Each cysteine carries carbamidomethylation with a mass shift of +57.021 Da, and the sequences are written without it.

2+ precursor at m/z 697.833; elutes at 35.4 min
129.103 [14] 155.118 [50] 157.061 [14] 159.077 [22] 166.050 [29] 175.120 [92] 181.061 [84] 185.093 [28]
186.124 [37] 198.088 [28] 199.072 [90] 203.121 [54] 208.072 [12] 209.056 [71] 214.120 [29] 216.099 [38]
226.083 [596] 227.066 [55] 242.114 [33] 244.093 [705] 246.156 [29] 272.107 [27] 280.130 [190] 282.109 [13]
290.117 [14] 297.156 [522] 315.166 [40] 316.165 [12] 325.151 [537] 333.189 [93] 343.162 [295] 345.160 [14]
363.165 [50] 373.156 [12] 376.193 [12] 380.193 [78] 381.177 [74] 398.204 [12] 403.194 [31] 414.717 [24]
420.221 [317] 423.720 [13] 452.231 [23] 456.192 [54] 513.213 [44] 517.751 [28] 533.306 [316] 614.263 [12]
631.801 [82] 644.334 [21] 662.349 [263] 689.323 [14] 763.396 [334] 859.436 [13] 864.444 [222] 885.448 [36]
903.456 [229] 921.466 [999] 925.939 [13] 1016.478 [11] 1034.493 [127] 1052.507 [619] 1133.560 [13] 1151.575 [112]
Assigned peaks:
y(1) +R: 175.120
y(2) +A: 246.156
y(3) +S: 333.189
y(4) +S: 420.221
y(5) +I: 533.306
y(6) +E: 662.349
y(7) +T: 763.396
y(8) +T: 864.444
y(9) +G: 921.466
y(10) +M: 1052.507
y(11) +V: 1151.575
b(2) +Q[Deamidated]N: 244.093
b(3) +V: 343.162
y(3)-NH3: 316.165
y(4)-NH3: 403.194
y(6)-H2O: 644.334
y(8)-H2O++: 423.720
y(9)-H2O: 903.456
y(9)-H2O++: 452.231
y(10)-H2O: 1034.493
y(10)-H2O++: 517.751
y(11)-H2O: 1133.560
b(2)-H2O: 226.083
b(2)-NH3: 227.066
b(3)-H2O: 325.151
b(4)-H2O: 456.192
b(5)-H2O: 513.213
b(6)-H2O: 614.263
a(2): 216.099
a(3): 315.166
p-NH3++: 689.323
int(GT): 159.077
int(NV-CO): 186.124
int(NV): 214.120
int(MGT-H2O): 272.107
int(MGT): 290.117
int(NVM): 345.160
Match: Q[Deamidated]NVMGTTEISSAR [very high]
Mods: deamidation on Q1
Elemental formula: C55H95N17O23S
Monoisotopic mass: 1393.6507 Da
Bond coverage: 11 of 12
Protein match: Alsin (ALS2, Q96Q42)
Location: 322-334
Taxon: Homo sapiens
Neutral mass: 1393.651 Da

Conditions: Source species: Homo sapiens. The fragmentation method was HCD.